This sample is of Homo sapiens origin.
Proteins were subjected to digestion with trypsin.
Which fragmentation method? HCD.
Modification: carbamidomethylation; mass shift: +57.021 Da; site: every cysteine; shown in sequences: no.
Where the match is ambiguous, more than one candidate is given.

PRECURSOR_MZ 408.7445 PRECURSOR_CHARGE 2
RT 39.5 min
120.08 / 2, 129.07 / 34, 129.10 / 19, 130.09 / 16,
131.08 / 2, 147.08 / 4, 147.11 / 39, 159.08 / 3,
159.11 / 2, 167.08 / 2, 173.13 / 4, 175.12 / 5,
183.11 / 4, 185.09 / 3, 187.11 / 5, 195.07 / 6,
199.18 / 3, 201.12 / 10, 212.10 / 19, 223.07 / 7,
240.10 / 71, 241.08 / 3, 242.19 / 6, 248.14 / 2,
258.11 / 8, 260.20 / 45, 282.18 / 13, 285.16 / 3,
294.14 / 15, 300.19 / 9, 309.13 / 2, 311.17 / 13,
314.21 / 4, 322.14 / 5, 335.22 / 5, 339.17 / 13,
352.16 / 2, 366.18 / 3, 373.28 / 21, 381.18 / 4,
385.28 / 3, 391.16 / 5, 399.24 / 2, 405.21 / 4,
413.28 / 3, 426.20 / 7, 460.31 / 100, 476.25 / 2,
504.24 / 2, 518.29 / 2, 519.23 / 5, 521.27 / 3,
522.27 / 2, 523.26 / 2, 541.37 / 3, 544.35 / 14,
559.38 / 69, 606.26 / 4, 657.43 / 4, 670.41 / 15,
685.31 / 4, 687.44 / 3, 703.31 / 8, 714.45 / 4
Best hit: Q[Deamidated]QVSLLK
Certainty: 99%
Mods: deamidation on Q1 | Cleavages seen: 6 of 6 | Species: Homo sapiens | Precursor neutral mass: 815.474 Da | Residues the ladder does not order: none
Fragment annotation:
129.10 y1-H2O
130.09 y1-NH3
147.11 y1
159.11 internal-VS-CO
173.13 internal-SL-CO
183.11 internal-SL-H2O
187.11 internal-VS
201.12 internal-SL
240.10 b2-H2O
241.08 b2-NH3
242.19 y2-H2O
258.11 b2
260.20 y2
282.18 internal-VSL-H2O
300.19 internal-VSL
314.21 internal-SLL
335.22 y6-H2O^2
339.17 b3-H2O
373.28 y3
413.28 internal-VSLL
426.20 b4-H2O
460.31 y4
541.37 y5-H2O
559.38 y5
670.41 y6-NH3
687.44 y6